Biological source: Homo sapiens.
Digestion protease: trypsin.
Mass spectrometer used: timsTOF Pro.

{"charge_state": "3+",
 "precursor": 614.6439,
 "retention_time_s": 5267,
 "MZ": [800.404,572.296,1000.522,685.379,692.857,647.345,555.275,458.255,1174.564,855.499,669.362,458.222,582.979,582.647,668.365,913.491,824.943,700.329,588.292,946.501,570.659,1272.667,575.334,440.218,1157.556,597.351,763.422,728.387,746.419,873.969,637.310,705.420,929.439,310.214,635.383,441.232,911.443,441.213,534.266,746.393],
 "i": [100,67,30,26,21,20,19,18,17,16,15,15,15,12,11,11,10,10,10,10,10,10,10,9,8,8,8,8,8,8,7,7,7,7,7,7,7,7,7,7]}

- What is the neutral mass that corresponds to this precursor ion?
  The value is 1840.910 Da, the product of (m/z − 1.00728) and 3.

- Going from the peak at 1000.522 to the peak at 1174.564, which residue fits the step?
  The two peaks differ by 174.042; this matches cysteine (C) with propionamide, residue mass 174.046.

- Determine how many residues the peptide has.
  The peptide has 15 residues.

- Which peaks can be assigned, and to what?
  440.22 b4-H2O; 441.23 ITEP internal; 458.22 b4; 458.26 y3; 555.28 b5; 572.30 y4; 668.37 b6; 685.38 y5; 692.86 y11^2; 800.40 y6; 913.49 y7; 929.44 b8; 1000.52 y8; 1157.56 b10; 1174.56 y9

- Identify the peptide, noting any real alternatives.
  1. NITEPLC[Propionamide]SLDINWPR [near certain, 99%]

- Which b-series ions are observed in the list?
  b4, b5, b6, b8 and b10.